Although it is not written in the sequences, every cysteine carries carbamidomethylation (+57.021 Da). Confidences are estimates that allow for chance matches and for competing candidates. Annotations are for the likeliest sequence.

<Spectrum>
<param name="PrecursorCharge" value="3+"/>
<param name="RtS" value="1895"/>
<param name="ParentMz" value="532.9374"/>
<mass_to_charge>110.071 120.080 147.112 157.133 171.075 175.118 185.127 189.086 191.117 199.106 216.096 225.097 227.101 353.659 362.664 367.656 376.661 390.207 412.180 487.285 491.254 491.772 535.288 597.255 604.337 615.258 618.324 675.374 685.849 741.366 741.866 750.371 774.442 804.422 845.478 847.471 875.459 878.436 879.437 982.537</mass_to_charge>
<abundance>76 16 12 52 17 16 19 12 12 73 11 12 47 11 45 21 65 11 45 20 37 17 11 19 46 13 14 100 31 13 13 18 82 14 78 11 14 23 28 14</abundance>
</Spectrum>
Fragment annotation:
- 175.12: y1 +R
- 390.21: y3 +TN
- 491.25: y4 +T
- 604.34: y5 +L
- 675.37: y6 +A
- 774.44: y7 +V
- 845.48: y8 +A
- 982.54: y9 +H
- 491.77: y9++
- 535.29: y10++ +S
- 685.85: y13++ +TAE
- 750.37: y14++ +E
- 227.10: b2 +PE
- 615.26: b6
- 376.66: b7++ +H
- 412.18: b8++ +A
- 741.37: y14-H2O++
- 367.66: b7-H2O++
- 199.11: a2
- 157.13: int. AL-CO
- 185.13: int. AL
- 216.10: int. TN
- 225.10: int. SH
- 110.07: imm(H)
- 741.87: y14-H2O++ M+1
Sequence: PETAESHAVALTTNR [99%]
PTMs: none
Calculated monoisotopic mass: 1595.7903 Da
Bonds covered: 11 of 14
Taxon: Sparus aurata
Order not shown by the fragments: T3-E5, T13-N14

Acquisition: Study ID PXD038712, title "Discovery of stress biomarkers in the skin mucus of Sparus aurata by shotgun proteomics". Sample organism: Sparus aurata. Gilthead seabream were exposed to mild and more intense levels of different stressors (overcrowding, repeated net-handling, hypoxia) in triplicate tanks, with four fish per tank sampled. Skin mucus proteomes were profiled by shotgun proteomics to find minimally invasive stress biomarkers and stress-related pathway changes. Sample conditions: material: skin mucus; treatment: hypoxia. Digestion of the proteins employed trypsin. Acquisition was done on Q Exactive.